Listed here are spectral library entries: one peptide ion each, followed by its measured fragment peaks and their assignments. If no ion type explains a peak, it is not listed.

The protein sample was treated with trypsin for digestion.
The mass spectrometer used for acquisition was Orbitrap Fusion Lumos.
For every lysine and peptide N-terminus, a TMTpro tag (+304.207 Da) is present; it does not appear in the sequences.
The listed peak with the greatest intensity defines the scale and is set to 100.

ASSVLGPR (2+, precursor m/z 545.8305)
• 255.145; 46.3 = y2-NH3
• 272.171; 13.7 = y2
• 305.215; 8.9 = intact tag
• 312.166; 82.4 = y3-NH3
• 329.194; 17.1 = y3
• 376.251; 23.5 = b1
• 425.250; 26.1 = y4-NH3
• 442.276; 17.4 = y4
• 463.283; 8.7 = b2
• 532.306; 8.1 = b3-H2O
• 536.824; 9.6 = precursor-H2O 2+
• 541.344; 10.6 = y5
• 550.316; 52.6 = b3
• 621.388; 25.8 = a4
• 628.376; 12.3 = y6
• 631.374; 19.7 = b4-H2O
• 649.383; 100.0 = b4
• 715.410; 29.0 = y7
• 734.473; 7.3 = a5
• 762.467; 62.3 = b5
• 819.490; 48.6 = b6
Confidence in the match: 0.99

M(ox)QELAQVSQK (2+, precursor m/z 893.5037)
• 305.214; 32.1 = intact tag
• 451.319; 69.7 = y1
• 452.248; 24.5 = b1
• 516.309; 23.6 = b2-CH4SO
• 579.377; 29.3 = y2
• 580.304; 17.8 = b2
• 645.351; 44.7 = b3-CH4SO
• 666.410; 100.0 = y3
• 709.348; 34.6 = b3
• 758.435; 47.1 = b4-CH4SO
• 765.475; 47.6 = y4
• 829.471; 35.5 = b5-CH4SO
• 861.503; 96.0 = precursor-CH4SO 2+
• 957.528; 44.3 = b6-CH4SO
• 964.573; 34.5 = y6
• 1021.527; 25.6 = b6
• 1056.598; 23.0 = b7-CH4SO
• 1077.655; 15.2 = y7
• 1120.594; 16.5 = b7
Confidence in the match: 0.99

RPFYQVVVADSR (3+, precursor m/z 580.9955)
• 136.076; 5.0 = imm Y
• 158.092; 3.8 = y1-NH3
• 175.119; 6.4 = y1
• 245.125; 7.1 = y2-NH3
• 262.151; 100.0 = y2
• 271.174; 2.1 = b2-NH3 2+
• 344.709; 1.4 = b3-NH3 2+
• 360.151; 1.8 = y3-NH3
• 426.241; 2.0 = b4-NH3 2+
• 448.215; 3.8 = y4
• 498.782; 12.3 = b5 2+
• 547.280; 5.8 = y5
• 548.317; 18.6 = b6 2+
• 597.850; 28.8 = b7 2+
• 635.315; 1.9 = internal PFYQV
• 646.351; 11.6 = y6
• 647.387; 13.2 = b8 2+
• 682.903; 6.2 = b9 2+
• 688.411; 8.3 = b3-NH3
• 740.417; 38.3 = b10 2+
• 745.414; 6.4 = y7
• 851.475; 4.1 = b4-NH3
• 856.452; 1.7 = y8-NH3
• 873.475; 4.9 = y8
• 979.530; 3.5 = b5-NH3
• 996.558; 2.4 = b5
• 1036.540; 4.1 = y9
• 1067.636; 2.8 = a6
• 1095.628; 2.2 = b6
• 1166.696; 2.5 = a7
• 1194.695; 2.0 = b7
• 1280.663; 12.3 = y11
Confidence in the match: 0.99

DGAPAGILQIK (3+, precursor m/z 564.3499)
• 226.118; 3.2 = internal GAP
• 242.149; 4.2 = internal AGI
• 305.214; 19.2 = intact tag
• 339.201; 3.6 = internal PAGI
• 420.243; 2.9 = b1
• 451.319; 100.0 = y1
• 520.306; 4.2 = a3
• 546.395; 7.2 = y2-H2O
• 548.299; 26.9 = b3
• 674.449; 2.9 = y3-H2O
• 675.432; 6.2 = y3-NH3
• 692.462; 8.8 = y3
• 716.392; 6.1 = b5
• 773.409; 39.0 = b6
• 805.540; 3.4 = y4
• 858.496; 2.8 = a7
• 886.494; 18.0 = b7
Confidence in the match: 0.99